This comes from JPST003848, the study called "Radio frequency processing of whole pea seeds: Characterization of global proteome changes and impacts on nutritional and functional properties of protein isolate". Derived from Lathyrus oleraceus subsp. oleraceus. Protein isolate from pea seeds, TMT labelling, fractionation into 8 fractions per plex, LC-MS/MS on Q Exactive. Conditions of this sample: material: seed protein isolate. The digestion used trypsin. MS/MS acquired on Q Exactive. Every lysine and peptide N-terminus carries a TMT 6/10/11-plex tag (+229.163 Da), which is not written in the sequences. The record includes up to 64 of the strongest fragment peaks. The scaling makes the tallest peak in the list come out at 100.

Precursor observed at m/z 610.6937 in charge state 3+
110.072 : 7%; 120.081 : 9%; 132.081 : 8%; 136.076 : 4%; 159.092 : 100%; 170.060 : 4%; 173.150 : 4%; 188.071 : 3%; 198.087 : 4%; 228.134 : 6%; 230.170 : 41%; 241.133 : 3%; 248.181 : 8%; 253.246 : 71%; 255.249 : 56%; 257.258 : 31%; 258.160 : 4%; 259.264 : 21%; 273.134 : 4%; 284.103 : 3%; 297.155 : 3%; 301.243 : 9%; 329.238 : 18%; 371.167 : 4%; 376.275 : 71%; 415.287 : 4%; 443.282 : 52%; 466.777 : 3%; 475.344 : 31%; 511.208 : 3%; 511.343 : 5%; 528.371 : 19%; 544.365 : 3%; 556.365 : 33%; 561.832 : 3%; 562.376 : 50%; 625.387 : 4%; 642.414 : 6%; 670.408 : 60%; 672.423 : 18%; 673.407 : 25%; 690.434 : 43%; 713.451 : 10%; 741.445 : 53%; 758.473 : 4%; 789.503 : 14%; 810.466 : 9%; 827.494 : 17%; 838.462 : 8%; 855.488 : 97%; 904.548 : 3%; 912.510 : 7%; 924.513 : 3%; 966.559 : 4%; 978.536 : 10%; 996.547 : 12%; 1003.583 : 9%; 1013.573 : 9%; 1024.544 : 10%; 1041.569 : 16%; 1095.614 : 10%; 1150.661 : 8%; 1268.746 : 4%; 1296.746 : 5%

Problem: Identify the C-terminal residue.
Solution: The residue is lysine (K).

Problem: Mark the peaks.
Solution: y1 +K 376.275, y2 +V 475.344, y3 +S 562.376, y4 +Q 690.434, y5 +V 789.503, b1 +V 329.238, b2 +N 443.282, b3 +I 556.365, b4 +N 670.408, b5 +A 741.445, b6 +N 855.488, b7 +W 1041.569, y3-H2O 544.365, y4-H2O 672.423, y4-NH3 673.407, b6-NH3 838.462, b7-NH3 1024.544, a1 301.243, a2 415.287, a3 528.371, a4 642.414, a5 713.451, a6 827.494, a7 1013.573, NI internal 228.134, Imm-W 159.092, whole tag 230.170

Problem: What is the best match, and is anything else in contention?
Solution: VNINANWVQSVK (almost certain, 99%)

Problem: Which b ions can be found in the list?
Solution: b1, b2, b3, b4, b5, b6 and b7.

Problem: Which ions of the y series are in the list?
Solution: y1, y2, y3, y4 and y5.

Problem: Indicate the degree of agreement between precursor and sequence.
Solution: The calculated m/z comes out at 610.6928, for an error of +1.5 ppm.

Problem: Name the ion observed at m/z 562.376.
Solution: m/z 562.376 represents y3, namely the last 3 residues (SVK), charge 1+.